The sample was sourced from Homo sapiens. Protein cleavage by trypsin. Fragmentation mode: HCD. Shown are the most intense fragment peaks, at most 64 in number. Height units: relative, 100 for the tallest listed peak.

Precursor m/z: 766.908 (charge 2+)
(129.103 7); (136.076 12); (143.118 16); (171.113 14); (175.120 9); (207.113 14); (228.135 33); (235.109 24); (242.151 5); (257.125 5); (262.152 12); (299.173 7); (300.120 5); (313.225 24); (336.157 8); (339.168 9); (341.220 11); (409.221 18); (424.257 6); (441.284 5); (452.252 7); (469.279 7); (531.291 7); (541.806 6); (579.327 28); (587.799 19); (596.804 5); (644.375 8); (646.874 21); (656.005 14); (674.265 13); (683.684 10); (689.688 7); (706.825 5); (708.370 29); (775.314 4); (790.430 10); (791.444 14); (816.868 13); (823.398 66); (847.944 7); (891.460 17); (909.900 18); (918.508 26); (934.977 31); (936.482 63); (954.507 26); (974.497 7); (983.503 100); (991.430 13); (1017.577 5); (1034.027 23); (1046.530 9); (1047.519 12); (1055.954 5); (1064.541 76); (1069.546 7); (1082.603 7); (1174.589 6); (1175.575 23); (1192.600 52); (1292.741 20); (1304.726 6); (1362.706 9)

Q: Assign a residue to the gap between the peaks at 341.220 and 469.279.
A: The residue matching the gap of 128.059 is glutamine (Q), residue mass 128.059.

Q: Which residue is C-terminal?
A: Residue: arginine (R).

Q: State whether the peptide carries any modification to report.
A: No, none.

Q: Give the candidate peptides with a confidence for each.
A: GLGLQQLDEGLFSR, 99%

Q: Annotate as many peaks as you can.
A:
143.118 → a2
171.113 → b2
175.120 → y1
207.113 → internal-FS-CO
228.135 → b3
235.109 → internal-FS
242.151 → internal-LQ
257.125 → internal-QQ
262.152 → y2
299.173 → internal-GLQ
313.225 → a4
341.220 → b4
409.221 → y3
441.284 → a5
452.252 → b5-NH3
469.279 → b5
579.327 → y5
587.799 → y10-H2O 2+
596.804 → y10 2+
708.370 → y6
823.398 → y7
936.482 → y8
1046.530 → y9-H2O
1047.519 → y9-NH3
1064.541 → y9
1174.589 → y10-H2O
1175.575 → y10-NH3
1192.600 → y10
1362.706 → y12

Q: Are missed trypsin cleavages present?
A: Zero.

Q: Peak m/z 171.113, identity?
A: Identity of m/z 171.113: b2 - the first 2 residues (GL), charge 1+.